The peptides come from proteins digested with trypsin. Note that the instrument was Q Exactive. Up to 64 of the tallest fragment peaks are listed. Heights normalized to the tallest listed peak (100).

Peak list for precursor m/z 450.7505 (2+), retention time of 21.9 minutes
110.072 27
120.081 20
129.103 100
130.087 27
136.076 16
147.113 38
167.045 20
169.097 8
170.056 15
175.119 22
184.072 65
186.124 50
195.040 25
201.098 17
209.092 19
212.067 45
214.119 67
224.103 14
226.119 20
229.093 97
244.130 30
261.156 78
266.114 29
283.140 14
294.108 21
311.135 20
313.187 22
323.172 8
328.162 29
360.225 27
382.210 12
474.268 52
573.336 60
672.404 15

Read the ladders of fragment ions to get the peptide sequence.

Precursor: m/z 450.7505; charge: 2+; neutral mass: 899.486 Da.

With water plus a proton (19.018) as the starting point, the y ladder from the C-terminus reads:
y1 147.113: +128.095 = K
y2 261.156: +114.043 = N
y3 360.225: +99.069 = V
y4 474.268: +114.043 = N
y5 573.336: +99.068 = V
y6 672.404: +99.068 = V
Taking the last y ion from MH+ leaves 228.09 = a gap consistent with M + P, or N + N

With a proton (1.007) as the starting point, the b ladder from the N-terminus reads:
b2 229.093: +228.086 = a gap consistent with M + P, or N + N
b3 328.162: +99.069 = V

Sequence with mass gaps: [228.086 Da]VVNVNK.

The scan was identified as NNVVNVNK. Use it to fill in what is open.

NN accounts for the 228.086 gap (calc. 228.086).
Total: 899.482 Da calculated, 899.486 Da from the precursor.

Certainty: almost certain
Fragment ions: y1-H2O 129.103; y1-NH3 130.087; y1 147.113; int(NV-CO) 186.124; a2 201.098; b2-NH3 212.067; int(NV) 214.119; b2 229.093; y2-NH3 244.130; y2 261.156; b3-NH3 311.135; int(NVV) 313.187; b3 328.162; y3 360.225; y4 474.268; y5 573.336; y6 672.404